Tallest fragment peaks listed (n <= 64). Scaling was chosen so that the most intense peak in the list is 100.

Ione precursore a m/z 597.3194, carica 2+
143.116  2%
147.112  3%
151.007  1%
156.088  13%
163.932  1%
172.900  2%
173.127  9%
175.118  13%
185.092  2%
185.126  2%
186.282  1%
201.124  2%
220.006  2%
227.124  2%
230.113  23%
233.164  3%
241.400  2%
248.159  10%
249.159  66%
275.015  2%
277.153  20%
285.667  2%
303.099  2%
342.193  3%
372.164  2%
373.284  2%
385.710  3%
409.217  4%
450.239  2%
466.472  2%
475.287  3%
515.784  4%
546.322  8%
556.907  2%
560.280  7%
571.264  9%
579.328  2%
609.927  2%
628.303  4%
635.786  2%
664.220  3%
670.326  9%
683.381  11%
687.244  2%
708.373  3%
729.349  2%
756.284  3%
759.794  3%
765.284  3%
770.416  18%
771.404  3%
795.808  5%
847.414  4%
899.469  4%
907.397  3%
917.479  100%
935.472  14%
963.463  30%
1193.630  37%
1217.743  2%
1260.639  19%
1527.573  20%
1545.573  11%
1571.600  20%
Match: YIFSHAQVTK
Match confidence: very high
Other possibilities: none close
Modifications: none
Formula: C56H84N14O15
Theoretical neutral mass: 1192.6241 Da
Explained intensity: 54%
Bond coverage: 9 of 9
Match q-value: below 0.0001
Protein match: Acetyl-CoA carboxylase 1 (ACACA, Q13085)
Residues: 1027-1036
Organism: Homo sapiens
Observed mass: 1192.624 Da
Termini: one end was not made by the enzyme
Fragment assignments: 147.11 (y1), 173.13 (internal-VT-CO), 201.12 (internal-VT), 248.16 (y2), 249.16 (a2), 277.15 (b2), 342.19 (y6++), 372.16 (internal-FSH), 385.71 (y7++), 450.24 (y8-H2O++), 475.29 (y4), 515.78 (y9++), 546.32 (y5), 683.38 (y6), 770.42 (y7), 847.41 (b7), 899.47 (y8-H2O), 917.48 (y8), 1193.63 (precursor)

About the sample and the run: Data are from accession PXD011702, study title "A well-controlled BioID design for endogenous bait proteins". Source organism: Homo sapiens. Sample conditions: strain: HCT116; material: cells; treatment: doxorubicin and biotin; dose: doxorubicin 1 µM; biotin 50 µM; time: 24 h; medium: McCoy's 5A with dialyzed FBS; extract: streptavidin enrichment of biotinylated proteins. Proteins were cut into peptides with trypsin. Spectra from Q Exactive. Processing: isotope clusters collapsed and converted to charge 1; other peaks left as measured.